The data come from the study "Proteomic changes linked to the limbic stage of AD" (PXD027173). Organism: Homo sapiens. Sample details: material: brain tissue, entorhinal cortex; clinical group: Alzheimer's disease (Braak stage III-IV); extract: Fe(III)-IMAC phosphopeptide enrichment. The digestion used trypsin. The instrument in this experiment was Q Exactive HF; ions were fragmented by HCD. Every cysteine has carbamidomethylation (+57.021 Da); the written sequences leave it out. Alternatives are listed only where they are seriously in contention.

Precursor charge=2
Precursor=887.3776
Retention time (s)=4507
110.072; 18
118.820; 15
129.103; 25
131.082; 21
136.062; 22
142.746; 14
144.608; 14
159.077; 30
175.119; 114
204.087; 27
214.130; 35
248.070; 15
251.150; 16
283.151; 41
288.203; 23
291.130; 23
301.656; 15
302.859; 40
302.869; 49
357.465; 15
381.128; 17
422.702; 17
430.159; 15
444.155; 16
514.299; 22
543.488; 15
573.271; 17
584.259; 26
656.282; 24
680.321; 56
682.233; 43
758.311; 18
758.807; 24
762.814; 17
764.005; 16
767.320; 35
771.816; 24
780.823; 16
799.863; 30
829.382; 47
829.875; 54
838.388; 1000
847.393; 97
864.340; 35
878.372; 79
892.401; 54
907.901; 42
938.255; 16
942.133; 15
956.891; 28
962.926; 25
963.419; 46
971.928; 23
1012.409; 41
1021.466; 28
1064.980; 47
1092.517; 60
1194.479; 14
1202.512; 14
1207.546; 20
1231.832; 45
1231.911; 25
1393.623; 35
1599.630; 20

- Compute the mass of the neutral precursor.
  Neutral mass = 2 × (m/z − 1.00728) = 1772.741 Da.

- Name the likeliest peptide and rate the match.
  RGS(ph)WDSLPDTSTTDR
Confidence: firm, 99%

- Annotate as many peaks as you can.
  175.119  y1
214.130  b2
283.151  b3-H3PO4
381.128  b3
584.259  b5-H3PO4
680.321  y6
682.233  b5
771.816  y13-H2O^2+
838.388  prec-H3PO4^2+
864.340  b7-H2O
878.372  prec-H2O^2+
892.401  y8
1092.517  y10
1207.546  y11
1393.623  y12
1599.630  b14

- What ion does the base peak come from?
  It is prec-H3PO4^2+ at m/z 838.388: the whole peptide after loss of phosphoric acid.

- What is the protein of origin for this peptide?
  Leucine rich adaptor protein 1 (LURAP1, Q96LR2), residues 124 to 138.